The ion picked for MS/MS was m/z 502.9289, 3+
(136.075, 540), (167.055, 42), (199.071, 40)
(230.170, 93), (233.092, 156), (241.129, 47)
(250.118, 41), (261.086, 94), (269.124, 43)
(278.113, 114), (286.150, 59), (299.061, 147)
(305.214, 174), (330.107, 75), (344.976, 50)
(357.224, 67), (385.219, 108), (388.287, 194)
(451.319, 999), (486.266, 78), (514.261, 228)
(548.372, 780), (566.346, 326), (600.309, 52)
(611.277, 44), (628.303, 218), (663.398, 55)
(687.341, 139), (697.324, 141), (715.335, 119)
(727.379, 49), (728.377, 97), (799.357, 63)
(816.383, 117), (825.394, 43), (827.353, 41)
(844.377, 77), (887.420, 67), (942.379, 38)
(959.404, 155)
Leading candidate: REVENSEDPK[TMTpro]
P(correct): 0.99
Precursor error: +0.2 ppm
Bond coverage: 8 of 9
Taxon: Mus musculus
Order not shown by the fragments: R1-E2
Annotated peaks: {"269.124": "b2-NH3", "286.150": "b2", "305.214": "tag ion", "357.224": "a3", "385.219": "b3", "451.319": "y1", "486.266": "a4", "514.261": "b4", "548.372": "y2", "600.309": "a5", "611.277": "b5-NH3", "628.303": "b5", "663.398": "y3", "687.341": "a6", "697.324": "b6-H2O", "715.335": "b6", "816.383": "a7", "827.353": "b7-NH3", "844.377": "b7", "942.379": "b8-NH3", "959.404": "b8"}

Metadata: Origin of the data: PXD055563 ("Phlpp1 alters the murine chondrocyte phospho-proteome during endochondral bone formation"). The origin of the sample is Mus musculus. Sample details: material: chondrocytes; extract: total protein (unenriched); fraction: 12. Digestion enzyme: trypsin. Acquisition was done on Orbitrap Fusion Lumos.